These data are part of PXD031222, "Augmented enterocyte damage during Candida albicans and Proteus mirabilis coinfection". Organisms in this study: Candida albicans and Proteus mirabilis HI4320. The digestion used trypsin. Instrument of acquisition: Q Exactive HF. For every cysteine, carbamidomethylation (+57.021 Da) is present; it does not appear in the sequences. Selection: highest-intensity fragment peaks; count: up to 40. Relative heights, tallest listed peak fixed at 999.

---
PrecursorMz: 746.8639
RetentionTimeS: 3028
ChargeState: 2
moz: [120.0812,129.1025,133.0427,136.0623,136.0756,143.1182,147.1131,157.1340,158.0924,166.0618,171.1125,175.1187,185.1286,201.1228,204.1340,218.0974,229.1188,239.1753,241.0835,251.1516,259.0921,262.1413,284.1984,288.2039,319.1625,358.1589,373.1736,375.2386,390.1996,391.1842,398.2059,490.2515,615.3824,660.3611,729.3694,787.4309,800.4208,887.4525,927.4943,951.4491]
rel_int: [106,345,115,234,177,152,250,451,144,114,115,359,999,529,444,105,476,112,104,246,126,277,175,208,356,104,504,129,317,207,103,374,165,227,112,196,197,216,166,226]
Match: LAVEESGM[+15.9949]GIVEDK (confidence 99%)
Modifications: oxidation on M8
Theoretical neutral mass: 1491.7127 Da
Bonds covered: 8 of 13
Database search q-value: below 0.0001
Protein match: Aldehyde-alcohol dehydrogenase (adhE, B4EXR9)
Protein's organism: Proteus mirabilis
Peaks accounted for: y1 (147.1131); y2 (262.1413); y3 (391.1842); y4 (490.2515); y6 (660.3611); y9 (951.4491); b2 (185.1286); b3 (284.1984); y1-H2O (129.1025); y3-H2O (373.1736); y8-CH4SO (800.4208); y9-CH4SO (887.4525); a2 (157.1340)